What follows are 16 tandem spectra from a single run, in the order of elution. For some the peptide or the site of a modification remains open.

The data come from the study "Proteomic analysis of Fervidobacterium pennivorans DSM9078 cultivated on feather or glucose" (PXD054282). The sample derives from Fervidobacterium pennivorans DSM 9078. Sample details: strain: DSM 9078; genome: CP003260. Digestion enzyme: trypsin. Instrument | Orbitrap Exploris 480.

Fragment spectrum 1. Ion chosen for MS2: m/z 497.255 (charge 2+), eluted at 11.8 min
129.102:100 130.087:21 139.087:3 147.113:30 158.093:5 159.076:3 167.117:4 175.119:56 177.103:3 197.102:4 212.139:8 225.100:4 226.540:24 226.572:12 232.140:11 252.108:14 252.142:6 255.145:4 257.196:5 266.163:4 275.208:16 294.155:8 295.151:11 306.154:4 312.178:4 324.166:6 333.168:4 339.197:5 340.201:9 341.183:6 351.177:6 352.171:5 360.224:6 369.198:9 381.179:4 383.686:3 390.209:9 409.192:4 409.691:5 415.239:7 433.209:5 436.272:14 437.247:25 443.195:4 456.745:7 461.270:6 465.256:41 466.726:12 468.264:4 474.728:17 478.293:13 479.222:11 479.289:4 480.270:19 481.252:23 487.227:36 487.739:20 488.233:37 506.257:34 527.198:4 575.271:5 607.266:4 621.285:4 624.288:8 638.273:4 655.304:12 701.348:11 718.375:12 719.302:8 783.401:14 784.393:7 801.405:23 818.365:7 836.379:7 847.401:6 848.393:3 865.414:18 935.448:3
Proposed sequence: KM[+15.9949]QEGEKK
Estimated confidence: moderate, 80%
Assigned peaks:
147.11 y1
275.21 y2
461.27 y4
718.38 y6
865.41 y7
433.21 y7^2
719.30 b6
847.40 b7
129.10 y1-H2O
130.09 y1-NH3
257.20 y2-H2O
701.35 y6-NH3
351.18 y6-NH3^2
212.14 b2-CH4SO
340.20 b3-CH4SO
655.30 b6-CH4SO
783.40 b7-CH4SO
465.26 p-CH4SO^2

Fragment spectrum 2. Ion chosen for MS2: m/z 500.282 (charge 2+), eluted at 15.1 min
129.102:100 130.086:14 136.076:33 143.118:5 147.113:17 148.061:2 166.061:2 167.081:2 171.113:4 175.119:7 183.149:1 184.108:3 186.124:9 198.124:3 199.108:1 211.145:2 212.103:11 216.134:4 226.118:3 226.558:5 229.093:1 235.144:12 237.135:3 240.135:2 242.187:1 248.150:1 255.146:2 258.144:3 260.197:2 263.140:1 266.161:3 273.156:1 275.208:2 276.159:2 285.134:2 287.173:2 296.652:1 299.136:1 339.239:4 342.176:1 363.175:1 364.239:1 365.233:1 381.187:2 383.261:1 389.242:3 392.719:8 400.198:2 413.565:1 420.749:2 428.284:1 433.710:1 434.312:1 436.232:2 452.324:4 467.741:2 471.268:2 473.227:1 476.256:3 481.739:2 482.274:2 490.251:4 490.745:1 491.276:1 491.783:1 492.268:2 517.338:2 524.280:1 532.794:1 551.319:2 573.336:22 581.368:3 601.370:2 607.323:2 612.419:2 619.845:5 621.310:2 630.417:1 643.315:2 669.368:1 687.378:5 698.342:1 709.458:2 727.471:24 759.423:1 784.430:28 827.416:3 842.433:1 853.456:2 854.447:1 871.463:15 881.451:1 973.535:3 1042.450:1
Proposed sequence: KSPNPSITR
Estimated confidence: high, 95%
Modifications: none; Calculated monoisotopic mass: 998.5509 Da; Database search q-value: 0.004; Taxon: Fervidobacterium pennivorans; Residues the ladder does not order: S6-T8
Assigned peaks:
175.12 y1
573.34 y5
287.17 y5^2
687.38 y6
784.43 y7
392.72 y7^2
871.46 y8
436.23 y8^2
216.13 b2
524.28 b5
669.37 y6-H2O
853.46 y8-H2O
198.12 b2-H2O
199.11 b2-NH3
491.28 p-H2O^2
299.14 int. SPN

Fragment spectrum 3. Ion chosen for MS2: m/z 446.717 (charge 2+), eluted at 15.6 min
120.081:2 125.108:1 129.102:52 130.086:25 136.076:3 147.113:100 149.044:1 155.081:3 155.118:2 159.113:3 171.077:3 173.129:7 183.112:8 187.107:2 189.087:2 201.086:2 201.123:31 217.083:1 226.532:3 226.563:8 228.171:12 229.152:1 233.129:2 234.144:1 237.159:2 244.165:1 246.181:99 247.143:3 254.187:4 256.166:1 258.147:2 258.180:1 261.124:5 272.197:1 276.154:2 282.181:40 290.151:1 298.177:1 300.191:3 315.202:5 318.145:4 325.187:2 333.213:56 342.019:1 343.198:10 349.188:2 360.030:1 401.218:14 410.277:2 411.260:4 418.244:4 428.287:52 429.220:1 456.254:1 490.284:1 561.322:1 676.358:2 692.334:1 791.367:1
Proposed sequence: TDDATIEK
Estimated confidence: high, 90%
Modifications: none; Calculated monoisotopic mass: 891.4185 Da; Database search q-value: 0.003; Taxon: Fervidobacterium pennivorans; Residues the ladder does not order: T5-I6
Assigned peaks:
147.11 y1
276.15 y2
490.28 y4
561.32 y5
676.36 y6
791.37 y7
217.08 b2
129.10 y1-H2O
130.09 y1-NH3
258.15 y2-H2O
189.09 a2

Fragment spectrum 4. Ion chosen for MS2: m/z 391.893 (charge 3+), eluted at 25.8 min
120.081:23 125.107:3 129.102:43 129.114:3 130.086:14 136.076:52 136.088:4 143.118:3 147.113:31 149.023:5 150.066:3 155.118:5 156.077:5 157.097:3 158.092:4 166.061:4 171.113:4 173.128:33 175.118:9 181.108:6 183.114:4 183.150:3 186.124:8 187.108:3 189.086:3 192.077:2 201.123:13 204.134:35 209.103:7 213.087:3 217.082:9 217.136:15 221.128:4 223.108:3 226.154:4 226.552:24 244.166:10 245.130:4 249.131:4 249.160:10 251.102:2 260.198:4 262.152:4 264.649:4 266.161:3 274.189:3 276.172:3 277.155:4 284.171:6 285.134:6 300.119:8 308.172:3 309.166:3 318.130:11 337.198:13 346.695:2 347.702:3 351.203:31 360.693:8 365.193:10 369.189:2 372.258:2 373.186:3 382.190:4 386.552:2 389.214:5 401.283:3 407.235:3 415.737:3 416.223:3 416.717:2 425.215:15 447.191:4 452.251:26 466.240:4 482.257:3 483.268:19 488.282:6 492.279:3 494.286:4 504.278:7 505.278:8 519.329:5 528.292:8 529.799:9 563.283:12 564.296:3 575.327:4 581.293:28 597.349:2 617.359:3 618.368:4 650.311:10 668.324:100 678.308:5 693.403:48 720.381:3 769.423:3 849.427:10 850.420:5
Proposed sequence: KLYSYFKPK
Estimated confidence: moderate, 75%
Assigned peaks:
147.11 y1
244.17 y2
372.26 y3
519.33 y4
769.42 y6
492.28 b4
129.10 y1-H2O
130.09 y1-NH3
226.15 y2-H2O
505.28 b8-H2O^2
120.08 Imm-F
136.08 Imm-Y
Probably co-isolated: LSETFGK, charge 2, m/z 391.21; its peaks: b2 201.12, y2 204.13, y3 351.20, y4 452.25, y5 581.29, y6 668.32

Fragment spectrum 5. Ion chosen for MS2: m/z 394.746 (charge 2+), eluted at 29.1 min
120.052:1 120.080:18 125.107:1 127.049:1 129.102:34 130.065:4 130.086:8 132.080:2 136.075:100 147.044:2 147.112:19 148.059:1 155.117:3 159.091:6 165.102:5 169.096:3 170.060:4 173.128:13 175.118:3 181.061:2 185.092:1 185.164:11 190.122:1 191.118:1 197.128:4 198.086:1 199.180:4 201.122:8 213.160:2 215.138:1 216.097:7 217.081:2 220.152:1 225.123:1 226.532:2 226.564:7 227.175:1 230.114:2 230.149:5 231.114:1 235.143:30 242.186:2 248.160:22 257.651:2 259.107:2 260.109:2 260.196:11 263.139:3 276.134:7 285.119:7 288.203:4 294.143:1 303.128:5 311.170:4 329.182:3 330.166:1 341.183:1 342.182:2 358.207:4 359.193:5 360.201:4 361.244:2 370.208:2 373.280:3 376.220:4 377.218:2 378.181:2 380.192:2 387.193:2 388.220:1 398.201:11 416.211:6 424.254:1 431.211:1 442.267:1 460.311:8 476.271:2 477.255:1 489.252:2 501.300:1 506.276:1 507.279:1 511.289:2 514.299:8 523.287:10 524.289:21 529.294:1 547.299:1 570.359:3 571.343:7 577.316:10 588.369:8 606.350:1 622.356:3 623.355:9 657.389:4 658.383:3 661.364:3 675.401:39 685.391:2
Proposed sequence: LSQSIIK
Estimated confidence: very high, 98%
Modifications: none; Calculated monoisotopic mass: 787.4804 Da; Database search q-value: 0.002; Taxon: Fervidobacterium pennivorans; Residues the ladder does not order: none
Assigned peaks:
147.11 y1
260.20 y2
373.28 y3
460.31 y4
588.37 y5
675.40 y6
201.12 b2
329.18 b3
416.21 b4
529.29 b5
129.10 y1-H2O
130.09 y1-NH3
242.19 y2-H2O
570.36 y5-H2O
571.34 y5-NH3
657.39 y6-H2O
311.17 b3-H2O
398.20 b4-H2O
511.29 b5-H2O
173.13 a2
388.22 a4
501.30 a5
285.12 int. SQS-H2O
303.13 int. SQS
442.27 int. QSII

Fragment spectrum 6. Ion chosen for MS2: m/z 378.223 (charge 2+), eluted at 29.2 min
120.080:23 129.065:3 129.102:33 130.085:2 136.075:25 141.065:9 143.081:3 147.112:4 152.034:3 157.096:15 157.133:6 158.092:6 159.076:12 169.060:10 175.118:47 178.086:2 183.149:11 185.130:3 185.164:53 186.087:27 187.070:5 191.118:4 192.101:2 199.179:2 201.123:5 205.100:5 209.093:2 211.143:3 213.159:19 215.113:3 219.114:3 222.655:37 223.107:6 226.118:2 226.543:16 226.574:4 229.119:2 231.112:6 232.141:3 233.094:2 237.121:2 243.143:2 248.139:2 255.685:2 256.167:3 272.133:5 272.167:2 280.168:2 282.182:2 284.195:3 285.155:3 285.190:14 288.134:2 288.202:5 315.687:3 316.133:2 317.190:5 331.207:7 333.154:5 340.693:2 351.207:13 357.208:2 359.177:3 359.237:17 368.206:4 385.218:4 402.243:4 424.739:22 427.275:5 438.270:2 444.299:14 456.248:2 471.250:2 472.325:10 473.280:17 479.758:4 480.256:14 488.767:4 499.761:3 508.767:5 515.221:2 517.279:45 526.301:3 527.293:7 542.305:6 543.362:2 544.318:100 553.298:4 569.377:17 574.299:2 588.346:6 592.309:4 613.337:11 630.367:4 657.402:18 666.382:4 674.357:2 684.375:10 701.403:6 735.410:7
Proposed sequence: GEPIAIR
Estimated confidence: moderate, 80%
Assigned peaks:
175.12 y1
288.20 y2
359.24 y3
472.33 y4
569.38 y5
285.19 y5^2
187.07 b2
158.09 y1-NH3
169.06 b2-H2O
159.08 a2
Probably co-isolated: VGQFAADIRR, charge 3, m/z 378.21; its peaks: b2 157.10, b3 285.16, y3 444.30, b6 574.30, y5 630.37, y6 701.40

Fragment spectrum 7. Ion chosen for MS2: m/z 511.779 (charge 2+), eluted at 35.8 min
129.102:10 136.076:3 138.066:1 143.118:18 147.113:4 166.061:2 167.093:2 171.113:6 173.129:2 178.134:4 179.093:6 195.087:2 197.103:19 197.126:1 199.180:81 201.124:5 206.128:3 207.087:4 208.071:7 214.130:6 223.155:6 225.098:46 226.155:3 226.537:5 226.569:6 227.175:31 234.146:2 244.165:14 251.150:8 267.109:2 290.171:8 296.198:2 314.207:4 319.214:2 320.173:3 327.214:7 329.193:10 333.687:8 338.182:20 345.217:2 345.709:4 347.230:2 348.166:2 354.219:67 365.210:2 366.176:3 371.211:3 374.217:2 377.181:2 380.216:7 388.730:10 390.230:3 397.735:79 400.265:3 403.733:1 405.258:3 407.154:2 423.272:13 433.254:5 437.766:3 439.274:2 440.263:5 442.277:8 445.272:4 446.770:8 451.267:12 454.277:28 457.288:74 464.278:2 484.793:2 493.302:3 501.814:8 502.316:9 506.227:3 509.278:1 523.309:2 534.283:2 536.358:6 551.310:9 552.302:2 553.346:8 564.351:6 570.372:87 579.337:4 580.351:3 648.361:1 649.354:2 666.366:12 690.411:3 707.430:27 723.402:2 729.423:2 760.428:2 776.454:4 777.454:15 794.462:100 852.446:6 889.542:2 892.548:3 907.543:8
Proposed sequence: AVEYNVISK
Estimated confidence: very low, 35%
Assigned peaks:
147.11 y1
234.15 y2
347.23 y3
723.40 y6
852.45 y7
171.11 b2
129.10 y1-H2O
143.12 a2
136.08 Imm-Y

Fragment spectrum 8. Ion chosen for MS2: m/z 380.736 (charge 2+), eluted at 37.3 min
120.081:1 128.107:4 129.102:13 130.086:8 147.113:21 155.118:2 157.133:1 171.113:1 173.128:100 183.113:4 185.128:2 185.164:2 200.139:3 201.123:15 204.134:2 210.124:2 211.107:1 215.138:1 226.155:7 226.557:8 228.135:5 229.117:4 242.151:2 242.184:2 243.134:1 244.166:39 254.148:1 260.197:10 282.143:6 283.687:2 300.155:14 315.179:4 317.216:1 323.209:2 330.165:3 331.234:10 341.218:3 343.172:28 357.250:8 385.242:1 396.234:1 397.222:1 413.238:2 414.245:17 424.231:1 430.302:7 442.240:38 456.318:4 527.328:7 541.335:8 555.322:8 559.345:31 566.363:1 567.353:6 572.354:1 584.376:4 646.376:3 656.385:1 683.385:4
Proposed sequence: no reliable match

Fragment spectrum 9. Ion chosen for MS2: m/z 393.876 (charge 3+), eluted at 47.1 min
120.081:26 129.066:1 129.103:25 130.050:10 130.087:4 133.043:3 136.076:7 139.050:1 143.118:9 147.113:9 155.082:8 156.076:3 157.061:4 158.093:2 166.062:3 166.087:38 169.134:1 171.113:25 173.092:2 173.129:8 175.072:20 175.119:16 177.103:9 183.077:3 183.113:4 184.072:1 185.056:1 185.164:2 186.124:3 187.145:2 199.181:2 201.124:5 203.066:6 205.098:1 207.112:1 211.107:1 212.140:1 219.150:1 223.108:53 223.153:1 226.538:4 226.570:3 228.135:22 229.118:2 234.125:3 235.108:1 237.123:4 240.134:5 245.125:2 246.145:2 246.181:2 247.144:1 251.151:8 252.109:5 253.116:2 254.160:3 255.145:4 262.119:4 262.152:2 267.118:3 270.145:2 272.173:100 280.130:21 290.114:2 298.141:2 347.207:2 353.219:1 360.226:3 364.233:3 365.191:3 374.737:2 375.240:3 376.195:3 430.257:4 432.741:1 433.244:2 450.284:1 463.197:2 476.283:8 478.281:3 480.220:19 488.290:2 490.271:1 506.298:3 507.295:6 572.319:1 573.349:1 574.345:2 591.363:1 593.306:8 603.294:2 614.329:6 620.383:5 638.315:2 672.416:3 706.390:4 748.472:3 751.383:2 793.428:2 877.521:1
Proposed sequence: DSLIHNLDPR
Estimated confidence: high, 90%
Modifications: none; Calculated monoisotopic mass: 1178.6044 Da; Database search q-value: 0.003; Taxon: Fervidobacterium pennivorans; Residues the ladder does not order: D1-S2, N6-L7
Assigned peaks:
175.12 y1
272.17 y2
614.33 y5
751.38 y6
376.20 y6^2
432.74 y7^2
203.07 b2
793.43 b7
158.09 y1-NH3
254.16 y2-H2O
255.15 y2-NH3
185.06 b2-H2O
298.14 b3-H2O
175.07 a2
364.23 int. LIH
478.28 int. LIHN
480.22 int. HNLD

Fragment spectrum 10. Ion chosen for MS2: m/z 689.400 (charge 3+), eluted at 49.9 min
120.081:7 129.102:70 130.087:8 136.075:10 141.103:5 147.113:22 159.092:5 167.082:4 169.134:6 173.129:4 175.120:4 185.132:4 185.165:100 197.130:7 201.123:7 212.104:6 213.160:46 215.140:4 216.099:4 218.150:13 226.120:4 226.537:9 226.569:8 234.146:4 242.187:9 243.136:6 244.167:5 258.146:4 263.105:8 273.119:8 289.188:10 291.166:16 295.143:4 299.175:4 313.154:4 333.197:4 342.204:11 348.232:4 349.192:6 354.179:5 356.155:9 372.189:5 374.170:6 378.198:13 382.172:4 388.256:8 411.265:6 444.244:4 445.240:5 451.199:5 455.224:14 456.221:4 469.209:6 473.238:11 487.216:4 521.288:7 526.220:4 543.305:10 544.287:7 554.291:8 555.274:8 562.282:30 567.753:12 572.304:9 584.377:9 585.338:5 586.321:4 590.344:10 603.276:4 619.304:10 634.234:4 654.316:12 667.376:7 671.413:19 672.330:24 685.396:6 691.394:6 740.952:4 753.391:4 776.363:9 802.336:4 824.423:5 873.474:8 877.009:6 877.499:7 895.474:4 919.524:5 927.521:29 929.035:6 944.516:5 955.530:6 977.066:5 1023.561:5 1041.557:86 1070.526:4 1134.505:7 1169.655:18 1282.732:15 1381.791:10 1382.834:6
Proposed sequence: no reliable match

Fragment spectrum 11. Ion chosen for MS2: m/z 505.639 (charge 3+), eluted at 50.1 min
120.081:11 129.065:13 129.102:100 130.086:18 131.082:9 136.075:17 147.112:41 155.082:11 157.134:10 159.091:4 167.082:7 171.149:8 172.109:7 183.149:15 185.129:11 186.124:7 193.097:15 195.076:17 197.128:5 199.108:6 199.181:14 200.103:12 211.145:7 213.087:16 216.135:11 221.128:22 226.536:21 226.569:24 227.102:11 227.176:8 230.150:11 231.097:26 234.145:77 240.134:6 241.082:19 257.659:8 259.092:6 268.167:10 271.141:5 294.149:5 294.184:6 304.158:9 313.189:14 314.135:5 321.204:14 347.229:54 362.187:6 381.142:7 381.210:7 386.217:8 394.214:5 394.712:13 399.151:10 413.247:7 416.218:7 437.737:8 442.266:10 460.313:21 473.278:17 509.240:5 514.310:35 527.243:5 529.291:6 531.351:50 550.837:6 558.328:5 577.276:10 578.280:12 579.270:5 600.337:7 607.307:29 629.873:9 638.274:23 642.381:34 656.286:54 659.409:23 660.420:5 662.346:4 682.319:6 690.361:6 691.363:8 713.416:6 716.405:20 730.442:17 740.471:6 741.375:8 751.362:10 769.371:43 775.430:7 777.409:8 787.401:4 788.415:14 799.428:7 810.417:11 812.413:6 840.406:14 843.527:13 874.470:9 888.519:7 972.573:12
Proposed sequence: TFDGKLILIPNRK
Estimated confidence: very low, 30%
Assigned peaks:
147.11 y1
514.31 y4
257.66 y4^2
740.47 y6
662.35 b6
775.43 b7
888.52 b8
129.10 y1-H2O
130.09 y1-NH3
221.13 a2
120.08 Imm-F
Probably co-isolated: EEGTKELAQAIISK, charge 3, m/z 506.28; its peaks: y2 234.15, b2 259.09, y3 347.23, y4 460.31, y5 531.35, y6 659.41, y7 730.44, y8 843.53, y9 972.57

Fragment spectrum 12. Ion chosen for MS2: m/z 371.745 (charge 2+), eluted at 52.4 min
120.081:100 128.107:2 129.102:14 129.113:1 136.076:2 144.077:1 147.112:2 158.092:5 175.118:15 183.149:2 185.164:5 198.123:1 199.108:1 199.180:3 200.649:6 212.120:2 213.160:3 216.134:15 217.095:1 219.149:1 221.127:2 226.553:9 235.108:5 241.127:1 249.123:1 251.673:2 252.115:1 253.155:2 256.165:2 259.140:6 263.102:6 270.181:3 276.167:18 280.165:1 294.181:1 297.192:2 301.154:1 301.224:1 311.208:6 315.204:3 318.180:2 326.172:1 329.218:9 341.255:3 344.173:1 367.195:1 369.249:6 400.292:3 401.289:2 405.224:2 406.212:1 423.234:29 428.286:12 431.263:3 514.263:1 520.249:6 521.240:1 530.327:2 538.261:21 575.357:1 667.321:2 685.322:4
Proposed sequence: no peptide assigned
Some peaks fit a peptide that may have been co-isolated: SKIVFDFTR, charge 3, m/z 371.54; its peaks: y1 175.12, b2 216.13, y2 276.17, b3 329.22, y3 423.23, b4 428.29, y4 538.26, b5 575.36

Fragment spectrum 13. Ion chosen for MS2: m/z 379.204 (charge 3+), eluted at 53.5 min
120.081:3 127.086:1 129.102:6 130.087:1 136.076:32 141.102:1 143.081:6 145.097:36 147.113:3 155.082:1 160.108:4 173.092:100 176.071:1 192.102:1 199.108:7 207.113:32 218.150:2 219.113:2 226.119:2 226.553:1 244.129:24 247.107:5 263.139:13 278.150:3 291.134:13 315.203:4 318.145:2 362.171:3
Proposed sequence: DGALKEIFDK
Estimated confidence: low, 45%
Assigned peaks:
147.11 y1
129.10 y1-H2O
130.09 y1-NH3
244.13 y2-H2O
120.08 Imm-F

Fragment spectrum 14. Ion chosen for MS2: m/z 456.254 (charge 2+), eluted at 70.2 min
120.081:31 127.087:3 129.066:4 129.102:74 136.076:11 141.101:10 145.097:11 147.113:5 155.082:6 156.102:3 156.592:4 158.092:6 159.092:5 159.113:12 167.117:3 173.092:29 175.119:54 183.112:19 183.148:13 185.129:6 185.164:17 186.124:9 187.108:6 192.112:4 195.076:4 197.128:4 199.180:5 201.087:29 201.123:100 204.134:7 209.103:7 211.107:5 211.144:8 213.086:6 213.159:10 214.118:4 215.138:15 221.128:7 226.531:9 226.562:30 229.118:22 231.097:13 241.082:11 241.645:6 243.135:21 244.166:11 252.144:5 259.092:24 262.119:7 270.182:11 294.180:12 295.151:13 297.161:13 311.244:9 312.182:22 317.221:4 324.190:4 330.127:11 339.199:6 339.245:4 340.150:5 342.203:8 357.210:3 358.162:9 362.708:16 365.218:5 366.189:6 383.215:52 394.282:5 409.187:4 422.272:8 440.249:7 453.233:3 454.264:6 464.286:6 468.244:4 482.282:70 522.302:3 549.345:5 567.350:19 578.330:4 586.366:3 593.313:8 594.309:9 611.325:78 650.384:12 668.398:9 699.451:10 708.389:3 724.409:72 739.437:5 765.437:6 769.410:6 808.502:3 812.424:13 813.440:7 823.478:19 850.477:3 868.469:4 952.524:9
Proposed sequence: VSFNFLGK
Estimated confidence: high, 90%
Modifications: none; Calculated monoisotopic mass: 910.4913 Da; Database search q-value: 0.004; Taxon: Fervidobacterium pennivorans; Residues the ladder does not order: none
Assigned peaks:
147.11 y1
204.13 y2
317.22 y3
464.29 y4
578.33 y5
812.42 y7
187.11 b2
129.10 y1-H2O
186.12 y2-H2O
159.11 a2
120.08 Imm-F

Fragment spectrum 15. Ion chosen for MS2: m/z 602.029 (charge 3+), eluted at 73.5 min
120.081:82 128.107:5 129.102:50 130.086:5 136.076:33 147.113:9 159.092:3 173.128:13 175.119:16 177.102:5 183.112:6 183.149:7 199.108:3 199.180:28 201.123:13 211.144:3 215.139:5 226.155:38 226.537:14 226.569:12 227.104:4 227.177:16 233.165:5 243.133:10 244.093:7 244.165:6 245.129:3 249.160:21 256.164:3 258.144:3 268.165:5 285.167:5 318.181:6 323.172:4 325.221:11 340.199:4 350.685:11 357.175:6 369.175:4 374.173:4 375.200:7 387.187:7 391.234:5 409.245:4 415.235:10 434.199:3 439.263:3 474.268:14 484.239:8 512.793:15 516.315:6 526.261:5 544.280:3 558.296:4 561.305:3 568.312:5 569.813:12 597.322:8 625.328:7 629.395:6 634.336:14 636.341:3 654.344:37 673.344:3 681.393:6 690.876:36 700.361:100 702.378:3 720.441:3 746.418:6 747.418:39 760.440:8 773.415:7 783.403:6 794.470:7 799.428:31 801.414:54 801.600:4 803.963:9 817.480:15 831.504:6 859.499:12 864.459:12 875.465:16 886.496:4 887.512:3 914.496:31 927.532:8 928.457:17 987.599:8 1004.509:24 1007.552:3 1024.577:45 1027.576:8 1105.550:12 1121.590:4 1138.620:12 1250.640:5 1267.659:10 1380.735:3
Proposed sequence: ALREIYLKPFEIAIK
Estimated confidence: very low, 30%
Assigned peaks:
147.11 y1
817.48 y7
409.25 y7^2
746.42 b6
859.50 b7
987.60 b8
129.10 y1-H2O
130.09 y1-NH3
831.50 a7
120.08 Imm-F
136.08 Imm-Y
Probably co-isolated: VTEDMLEVLR, charge 2, m/z 602.82; its peaks: y1 175.12, b2 201.12, y4 516.32, y5 629.40, y6 760.44, y7 875.47, y8 1004.51, y9 1105.55

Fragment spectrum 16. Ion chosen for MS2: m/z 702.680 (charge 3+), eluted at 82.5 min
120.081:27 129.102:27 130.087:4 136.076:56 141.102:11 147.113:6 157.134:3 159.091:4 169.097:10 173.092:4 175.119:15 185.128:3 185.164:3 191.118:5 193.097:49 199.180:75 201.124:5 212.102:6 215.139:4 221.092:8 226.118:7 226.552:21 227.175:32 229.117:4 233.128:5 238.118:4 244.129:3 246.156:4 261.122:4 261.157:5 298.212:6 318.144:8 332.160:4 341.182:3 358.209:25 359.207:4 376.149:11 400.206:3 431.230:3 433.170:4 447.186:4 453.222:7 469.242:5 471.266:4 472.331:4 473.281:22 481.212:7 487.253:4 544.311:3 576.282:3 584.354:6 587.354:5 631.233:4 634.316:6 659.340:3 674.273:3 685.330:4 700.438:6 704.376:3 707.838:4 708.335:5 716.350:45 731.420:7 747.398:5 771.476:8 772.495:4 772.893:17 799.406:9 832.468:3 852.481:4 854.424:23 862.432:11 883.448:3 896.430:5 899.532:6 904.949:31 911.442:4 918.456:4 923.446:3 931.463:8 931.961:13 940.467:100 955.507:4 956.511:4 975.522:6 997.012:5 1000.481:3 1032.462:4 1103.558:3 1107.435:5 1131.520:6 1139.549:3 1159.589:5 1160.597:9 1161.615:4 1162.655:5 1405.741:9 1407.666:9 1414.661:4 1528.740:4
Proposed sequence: unidentified